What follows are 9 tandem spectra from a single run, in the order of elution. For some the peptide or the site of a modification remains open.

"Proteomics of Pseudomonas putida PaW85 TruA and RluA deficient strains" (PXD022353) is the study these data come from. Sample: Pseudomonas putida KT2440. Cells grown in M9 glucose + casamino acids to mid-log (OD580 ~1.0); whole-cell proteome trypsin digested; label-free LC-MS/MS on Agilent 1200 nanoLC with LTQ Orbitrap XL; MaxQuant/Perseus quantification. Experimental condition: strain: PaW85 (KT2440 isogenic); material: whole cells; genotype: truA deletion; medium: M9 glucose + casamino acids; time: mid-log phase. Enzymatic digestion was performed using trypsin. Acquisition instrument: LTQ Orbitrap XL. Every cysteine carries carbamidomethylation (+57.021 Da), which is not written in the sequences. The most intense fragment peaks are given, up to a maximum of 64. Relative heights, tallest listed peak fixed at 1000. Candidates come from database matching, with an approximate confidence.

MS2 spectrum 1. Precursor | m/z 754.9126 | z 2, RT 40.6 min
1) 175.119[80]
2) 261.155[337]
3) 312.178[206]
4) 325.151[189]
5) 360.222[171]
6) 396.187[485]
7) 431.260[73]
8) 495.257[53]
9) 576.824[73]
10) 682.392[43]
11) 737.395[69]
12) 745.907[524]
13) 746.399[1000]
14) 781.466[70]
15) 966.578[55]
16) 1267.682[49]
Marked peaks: 746.399 precursor-NH3²⁺ | 745.907 precursor-H2O²⁺ | 312.178 y2 | 175.119 y1 | 576.824 y10²⁺ | 781.466 y6 | 966.578 y8 | 1267.682 y11 | 682.392 y5
Top candidate: QLDADGKVIKEHR
Confidence in the match: 0.50
Could also be: QLDADGKVLKEHR (confidence 0.50)
The I/L forms fit the peaks equally well.

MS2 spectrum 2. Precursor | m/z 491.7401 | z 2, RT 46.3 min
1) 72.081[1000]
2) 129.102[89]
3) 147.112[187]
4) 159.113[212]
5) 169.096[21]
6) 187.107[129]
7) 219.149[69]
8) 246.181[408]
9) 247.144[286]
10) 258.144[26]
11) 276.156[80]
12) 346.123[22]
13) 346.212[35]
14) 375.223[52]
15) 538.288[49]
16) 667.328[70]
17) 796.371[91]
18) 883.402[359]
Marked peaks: 72.081 immonium V | 883.402 y7 | 159.113 a2 | 147.112 y1 | 187.107 b2 | 796.371 y6 | 129.102 y1-H2O | 276.156 y2 | 667.328 y5 | 375.223 y3 | 538.288 y4 | 258.144 y2-H2O | 346.123 int. SEE | 169.096 b2-H2O
Top candidate: VSEEYVEK
Confidence in the match: 0.99

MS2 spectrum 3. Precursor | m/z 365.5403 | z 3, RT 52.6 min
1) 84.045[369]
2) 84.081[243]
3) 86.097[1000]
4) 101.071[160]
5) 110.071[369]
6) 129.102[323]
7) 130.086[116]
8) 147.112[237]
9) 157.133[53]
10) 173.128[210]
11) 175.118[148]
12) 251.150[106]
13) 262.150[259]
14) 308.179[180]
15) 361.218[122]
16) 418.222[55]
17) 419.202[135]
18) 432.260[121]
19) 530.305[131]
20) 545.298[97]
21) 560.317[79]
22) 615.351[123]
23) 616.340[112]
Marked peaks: 86.097 immonium L/I | 84.045 immonium Q-NH3 | 110.071 immonium H | 262.150 y2 | 101.071 a1 | 175.118 y1 | 419.202 b4-NH3 | 361.218 y3 | 432.260 y4 | 251.150 int. LH | 560.317 y5 | 418.222 b4-H2O
Top candidate: QGLHVQAVSR
Confidence in the match: 0.99

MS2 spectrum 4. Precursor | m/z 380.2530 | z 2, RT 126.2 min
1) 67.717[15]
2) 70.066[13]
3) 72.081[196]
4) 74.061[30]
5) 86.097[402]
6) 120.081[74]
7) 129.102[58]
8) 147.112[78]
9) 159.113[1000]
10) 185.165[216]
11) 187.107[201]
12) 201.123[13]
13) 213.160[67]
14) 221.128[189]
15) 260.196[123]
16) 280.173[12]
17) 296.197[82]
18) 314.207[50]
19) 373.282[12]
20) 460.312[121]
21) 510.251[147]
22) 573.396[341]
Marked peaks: 159.113 a2 | 86.097 immonium L/I | 573.396 y5 | 185.165 int. VI-CO | 187.107 b2 | 72.081 immonium V | 260.196 y2 | 460.312 y4 | 296.197 int. ISI-H2O | 147.112 y1 | 213.160 int. VI | 129.102 y1-H2O | 314.207 int. ISI | 201.123 int. IS | 373.282 y3
Top candidate: SVISILK
Confidence in the match: 0.99

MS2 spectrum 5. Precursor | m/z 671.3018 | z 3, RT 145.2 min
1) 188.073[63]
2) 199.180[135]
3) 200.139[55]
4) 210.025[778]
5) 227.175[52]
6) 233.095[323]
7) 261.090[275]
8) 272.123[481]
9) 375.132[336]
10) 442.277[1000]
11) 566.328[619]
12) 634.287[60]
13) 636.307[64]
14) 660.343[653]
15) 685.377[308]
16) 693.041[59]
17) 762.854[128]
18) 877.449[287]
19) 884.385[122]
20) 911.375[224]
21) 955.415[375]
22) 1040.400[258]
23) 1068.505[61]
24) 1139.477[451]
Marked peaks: 1139.477 y9 | 375.132 b3 | 233.095 a2 | 261.090 b2 | 1040.400 y8 | 911.375 y7 | 762.854 y12²⁺ | 634.287 y10²⁺
Top candidate: MENIAWKVEGDQFECR
Confidence in the match: 0.90
Probable co-eluting peptide: DGVIADFSVCEK [z=2] - 272.123 b3 | 884.385 y7 | 955.415 y8 | 1068.505 y9

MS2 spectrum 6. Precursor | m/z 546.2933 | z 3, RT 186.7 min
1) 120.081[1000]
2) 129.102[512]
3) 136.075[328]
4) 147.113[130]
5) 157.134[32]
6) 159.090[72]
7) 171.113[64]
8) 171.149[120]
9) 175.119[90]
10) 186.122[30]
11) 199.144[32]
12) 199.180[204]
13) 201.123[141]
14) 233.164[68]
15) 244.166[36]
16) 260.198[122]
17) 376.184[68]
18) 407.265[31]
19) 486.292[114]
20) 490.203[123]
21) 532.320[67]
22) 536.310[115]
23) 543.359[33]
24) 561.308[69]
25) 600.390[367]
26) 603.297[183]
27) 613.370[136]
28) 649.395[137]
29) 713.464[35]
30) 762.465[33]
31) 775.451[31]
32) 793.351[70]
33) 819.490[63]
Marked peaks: 120.081 immonium F | 129.102 y1-H2O | 603.297 b5 | 649.395 y5 | 147.113 y1 | 490.203 b4 | 260.198 y2 | 536.310 y4 | 171.113 int. GL | 819.490 y7 | 762.465 y6 | 407.265 y3
Top candidate: M[Oxidation]RDALNTGLIEFLK
Confidence in the match: 0.99

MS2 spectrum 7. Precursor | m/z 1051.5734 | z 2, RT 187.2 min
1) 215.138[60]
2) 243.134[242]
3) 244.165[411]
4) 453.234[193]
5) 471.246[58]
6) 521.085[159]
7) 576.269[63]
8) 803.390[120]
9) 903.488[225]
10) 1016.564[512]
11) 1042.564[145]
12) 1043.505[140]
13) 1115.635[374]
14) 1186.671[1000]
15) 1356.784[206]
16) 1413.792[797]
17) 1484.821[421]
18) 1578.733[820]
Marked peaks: 1186.671 y11 | 1413.792 y14 | 1016.564 y9 | 1484.821 y15 | 244.165 y2 | 1115.635 y10 | 243.134 b2 | 903.488 y8 | 1356.784 y13 | 453.234 b4-H2O | 1042.564 precursor-H2O²⁺ | 803.390 b8 | 215.138 a2 | 471.246 b4
Top candidate: ELIDFAGGIAVLNTGHLHPK
Confidence in the match: 0.99

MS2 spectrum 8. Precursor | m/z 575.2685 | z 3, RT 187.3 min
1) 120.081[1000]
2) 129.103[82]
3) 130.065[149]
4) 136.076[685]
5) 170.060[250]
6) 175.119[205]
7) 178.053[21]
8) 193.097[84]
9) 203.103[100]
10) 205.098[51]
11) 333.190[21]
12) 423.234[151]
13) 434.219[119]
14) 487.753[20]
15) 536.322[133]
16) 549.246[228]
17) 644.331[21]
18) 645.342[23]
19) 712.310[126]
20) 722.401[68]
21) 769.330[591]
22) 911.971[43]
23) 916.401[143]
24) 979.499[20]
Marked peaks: 120.081 immonium F | 136.076 immonium Y | 769.330 y6 | 549.246 y4 | 175.119 y1 | 916.401 y7 | 712.310 y5 | 434.219 y3 | 205.098 int. FG | 645.342 b7
Top candidate: FNGGLVGYFGYDCVR
Confidence in the match: 0.98

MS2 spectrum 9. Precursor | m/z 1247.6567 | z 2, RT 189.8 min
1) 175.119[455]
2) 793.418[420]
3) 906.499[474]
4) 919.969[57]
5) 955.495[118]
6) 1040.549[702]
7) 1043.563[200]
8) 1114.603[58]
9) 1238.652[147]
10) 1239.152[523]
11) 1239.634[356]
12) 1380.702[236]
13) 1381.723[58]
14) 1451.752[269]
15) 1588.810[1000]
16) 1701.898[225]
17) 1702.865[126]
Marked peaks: 1588.810 y14 | 1040.549 y19²⁺ | 1239.152 precursor-NH3²⁺ | 906.499 b9 | 175.119 y1 | 793.418 b8 | 1451.752 y13 | 1380.702 y12 | 1701.898 y15 | 1043.563 b10 | 1238.652 precursor-H2O²⁺ | 955.495 y17²⁺ | 1114.603 b11 | 919.969 y16²⁺
Top candidate: TVVDGIAHIHASFNNTIVTITDR
Confidence in the match: 0.90